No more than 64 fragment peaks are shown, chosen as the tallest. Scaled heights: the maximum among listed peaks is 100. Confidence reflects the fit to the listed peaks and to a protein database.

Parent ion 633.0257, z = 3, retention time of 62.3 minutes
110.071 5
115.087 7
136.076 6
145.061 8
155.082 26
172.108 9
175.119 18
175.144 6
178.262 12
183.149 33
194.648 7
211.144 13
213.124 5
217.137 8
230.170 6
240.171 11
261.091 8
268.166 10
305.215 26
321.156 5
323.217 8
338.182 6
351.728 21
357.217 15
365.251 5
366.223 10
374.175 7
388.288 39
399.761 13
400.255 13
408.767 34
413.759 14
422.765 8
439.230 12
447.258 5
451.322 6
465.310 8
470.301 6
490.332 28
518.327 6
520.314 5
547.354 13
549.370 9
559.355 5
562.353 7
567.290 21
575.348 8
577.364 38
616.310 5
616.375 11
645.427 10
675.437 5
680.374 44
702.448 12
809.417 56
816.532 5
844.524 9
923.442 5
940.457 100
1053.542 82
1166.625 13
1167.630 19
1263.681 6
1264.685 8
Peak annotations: 175.119 y1, 338.182 y2, 439.230 y3, 567.290 y4, 680.374 y5, 809.417 y6, 940.457 y7, 1053.542 y8, 1166.625 y9, 1263.681 y10, 145.061 b2, 577.364 b3, 366.223 b5^2, 844.524 b6, 422.765 b6^2, 321.156 y2-NH3, 559.355 b3-H2O, 616.375 b4-H2O, 357.217 b5-H2O^2, 413.759 b6-H2O^2, 470.301 b7-H2O^2, 549.370 a3, 816.532 a6, 155.082 int. GP, 183.149 int. PI-CO, 211.144 int. PI, 261.091 int. ME, 268.166 int. GPI, 374.175 int. LME, 490.332 int. GK[TMTpro], 547.354 int. GK[TMTpro]G, 136.076 Y immonium, 305.215 tag ion, 1167.630 y9 13C, 1264.685 y10 13C
Rank 1: SGK[TMTpro]GPILMELQTYR [99%]
Modifications: a TMTpro tag on K3; Molecular formula: C78[13C]7H142N20[15N]2O24S; Bonds covered: 12 of 13; Protein's organism: Mus musculus; Order not fixed by the main ion series: S1-G2

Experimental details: Derived from Mus musculus. Experimental condition: material: heart. Enzymatic digestion was performed using trypsin. The measurements used Orbitrap Fusion Lumos as the mass spectrometer and HCD for fragmentation.